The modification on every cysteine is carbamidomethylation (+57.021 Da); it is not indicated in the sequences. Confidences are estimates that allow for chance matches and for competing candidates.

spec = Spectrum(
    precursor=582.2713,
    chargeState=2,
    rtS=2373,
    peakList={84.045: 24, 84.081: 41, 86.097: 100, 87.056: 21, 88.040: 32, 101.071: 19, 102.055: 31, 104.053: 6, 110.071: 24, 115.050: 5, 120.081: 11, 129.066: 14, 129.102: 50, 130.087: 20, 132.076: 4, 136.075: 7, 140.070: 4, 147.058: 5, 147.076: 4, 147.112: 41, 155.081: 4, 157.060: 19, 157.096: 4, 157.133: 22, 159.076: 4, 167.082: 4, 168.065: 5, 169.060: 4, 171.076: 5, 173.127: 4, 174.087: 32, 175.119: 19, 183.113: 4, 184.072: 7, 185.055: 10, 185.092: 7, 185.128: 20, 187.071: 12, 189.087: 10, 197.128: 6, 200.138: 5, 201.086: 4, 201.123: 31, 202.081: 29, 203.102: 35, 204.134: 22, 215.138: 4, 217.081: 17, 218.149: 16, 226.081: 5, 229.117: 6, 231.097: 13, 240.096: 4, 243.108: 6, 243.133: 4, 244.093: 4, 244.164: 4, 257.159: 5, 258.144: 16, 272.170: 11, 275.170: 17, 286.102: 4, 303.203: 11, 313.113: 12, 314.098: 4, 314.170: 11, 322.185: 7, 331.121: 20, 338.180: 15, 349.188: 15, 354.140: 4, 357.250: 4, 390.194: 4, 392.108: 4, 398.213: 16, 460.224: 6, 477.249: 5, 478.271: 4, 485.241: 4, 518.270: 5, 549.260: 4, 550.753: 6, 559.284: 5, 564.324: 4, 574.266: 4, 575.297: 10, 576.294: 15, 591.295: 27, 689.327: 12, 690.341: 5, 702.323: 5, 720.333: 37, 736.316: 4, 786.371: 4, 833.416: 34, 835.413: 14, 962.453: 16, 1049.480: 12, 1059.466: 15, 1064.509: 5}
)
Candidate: NSELENQMAK
Estimated confidence: very strong, 99%
Runners-up: none in contention
Modifications: none
Calculated monoisotopic mass: 1162.5288 Da
Backbone bonds with an ion: 9 of 9
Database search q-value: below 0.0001
Protein match: Probable E3 ubiquitin-protein ligase MID2 (Mid2, Q9QUS6)
Protein positions: 254-263
Protein's organism: Mus musculus
Precursor neutral mass: 1162.528 Da
Fragment annotation: 147.11 [y1] | 218.15 [y2] | 349.19 [y3] | 477.25 [y4] | 591.30 [y5] | 720.33 [y6] | 833.42 [y7] | 962.45 [y8] | 1049.48 [y9] | 202.08 [b2] | 331.12 [b3] | 129.10 [y1-H2O] | 130.09 [y1-NH3] | 200.14 [y2-H2O] | 201.12 [y2-NH3] | 460.22 [y4-NH3] | 574.27 [y5-NH3] | 702.32 [y6-H2O] | 184.07 [b2-H2O] | 185.06 [b2-NH3] | 313.11 [b3-H2O] | 314.10 [b3-NH3] | 87.06 [a1] | 174.09 [a2] | 84.05 [E-H2O immonium] | 84.08 [K-NH3 immonium] | 86.10 [L/I immonium] | 101.07 [Q immonium] | 102.06 [E immonium] | 104.05 [M immonium]

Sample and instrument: The specimen is from Mus musculus. The study asks how Anks3 mediates cilia-dependent polycystin signaling in the kidney. Anks3 was immunoprecipitated from primary kidney cell cultures of an inducible Pkd1 conditional mouse line, with (Pkd1 knockout) or without (wild type) in vitro doxycycline induction, three mice each. The Anks3 interactors and phosphorylation changes were compared by label-free proteomics. The sample: strain: Pkd1 flox/flox; Pax8rtTA; TetOCre; material: primary kidney cell culture; extract: anti-Anks3 immunoprecipitate, 75 kDa gel band. Proteins were cut into peptides with trypsin. Mass spectrometer: Q Exactive Plus.